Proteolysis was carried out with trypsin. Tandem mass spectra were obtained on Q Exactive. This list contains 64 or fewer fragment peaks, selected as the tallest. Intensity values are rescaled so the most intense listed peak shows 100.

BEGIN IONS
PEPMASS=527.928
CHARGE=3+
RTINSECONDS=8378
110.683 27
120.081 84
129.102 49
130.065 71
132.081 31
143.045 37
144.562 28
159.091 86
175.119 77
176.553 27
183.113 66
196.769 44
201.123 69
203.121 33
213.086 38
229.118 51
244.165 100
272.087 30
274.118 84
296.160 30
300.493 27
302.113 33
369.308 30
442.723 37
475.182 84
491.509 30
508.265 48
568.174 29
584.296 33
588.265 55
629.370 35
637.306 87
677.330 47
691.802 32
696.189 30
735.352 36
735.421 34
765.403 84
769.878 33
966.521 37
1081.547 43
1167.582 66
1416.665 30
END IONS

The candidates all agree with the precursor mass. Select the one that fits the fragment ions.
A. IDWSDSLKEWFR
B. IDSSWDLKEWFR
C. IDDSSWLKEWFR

The answer is A.

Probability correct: 99%
Interpreted peaks:
immonium F 120.081
immonium W 159.091
y(1) 175.119
a(2) 201.123
b(2) 229.118
y(3) 508.265
y(9)++ 584.296
y(4) 637.306
y(10)++ 677.330
y(5) 765.403
y(9) 1167.582